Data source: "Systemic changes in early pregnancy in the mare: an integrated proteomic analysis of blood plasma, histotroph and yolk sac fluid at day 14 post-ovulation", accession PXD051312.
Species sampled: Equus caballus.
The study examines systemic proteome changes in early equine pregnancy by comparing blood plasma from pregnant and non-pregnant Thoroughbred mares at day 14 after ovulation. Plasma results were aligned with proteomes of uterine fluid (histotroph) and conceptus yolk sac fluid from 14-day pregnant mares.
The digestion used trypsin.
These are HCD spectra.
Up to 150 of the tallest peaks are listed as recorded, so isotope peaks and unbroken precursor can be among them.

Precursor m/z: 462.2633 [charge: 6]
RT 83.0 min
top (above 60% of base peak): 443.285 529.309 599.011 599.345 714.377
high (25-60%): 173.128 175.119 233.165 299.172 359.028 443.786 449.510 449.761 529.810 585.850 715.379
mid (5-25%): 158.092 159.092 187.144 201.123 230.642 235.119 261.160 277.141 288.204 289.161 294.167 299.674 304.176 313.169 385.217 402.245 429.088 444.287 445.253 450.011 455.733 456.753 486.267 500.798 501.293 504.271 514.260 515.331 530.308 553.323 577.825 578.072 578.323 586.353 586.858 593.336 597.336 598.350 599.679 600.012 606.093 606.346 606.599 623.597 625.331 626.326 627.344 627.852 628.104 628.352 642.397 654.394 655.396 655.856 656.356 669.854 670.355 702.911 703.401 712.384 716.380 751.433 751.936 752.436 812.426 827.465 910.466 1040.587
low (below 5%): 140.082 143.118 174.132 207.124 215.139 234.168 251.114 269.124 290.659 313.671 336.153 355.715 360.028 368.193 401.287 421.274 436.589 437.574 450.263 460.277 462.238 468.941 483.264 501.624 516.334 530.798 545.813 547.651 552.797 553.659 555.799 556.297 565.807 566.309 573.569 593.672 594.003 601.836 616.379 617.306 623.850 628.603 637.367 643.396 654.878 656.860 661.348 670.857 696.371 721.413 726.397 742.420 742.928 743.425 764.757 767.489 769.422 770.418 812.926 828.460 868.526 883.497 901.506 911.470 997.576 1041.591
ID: FLSIERLDHRPPHIGDTLRLNLR (secure, 99%)
Mods: none
Theoretical neutral mass: 2767.5358 Da
Error: +0.1 ppm
Bond coverage: 14 of 22
Protein's organism: Equus caballus
Measured neutral mass: 2767.536 Da
Order not fixed by the main ion series: F1-L2, S3-D8, T17-R19
Marked peaks: 158.092 y1-NH3, 175.119 y1, 233.165 a2, 234.168 a2 13C, 261.160 b2, 288.204 y2, 385.217 y3-NH3, 402.245 y3, 436.589 y11+++, 443.285 y7++, 443.786 y7++ 13C, 444.287 y7++ 13C2, 445.253 int PPHI, 468.941 y12+++, 486.267 int SIER, 500.798 y8++, 501.293 y13+++, 501.624 y13+++ 13C, 514.260 int ERLD, 515.331 y4, 516.334 y4 13C, 529.309 y9++, 529.810 y9++ 13C, 530.308 y9++ 13C2, 553.323 y14+++, 553.659 y14+++ 13C, 585.850 y10++, 586.353 y10++ 13C, 586.858 y10++ 13C2, 599.011 y15+++, 599.345 y15+++ 13C, 599.679 y15+++ 13C2, 600.012 y15+++ 13C3, 617.306 int PPHIGD, 702.911 y12++, 751.433 y13++, 751.936 y13++ 13C, 752.436 y13++ 13C2, 767.489 y6-NH3, 1040.587 y9-NH3, 1041.591 y9-NH3 13C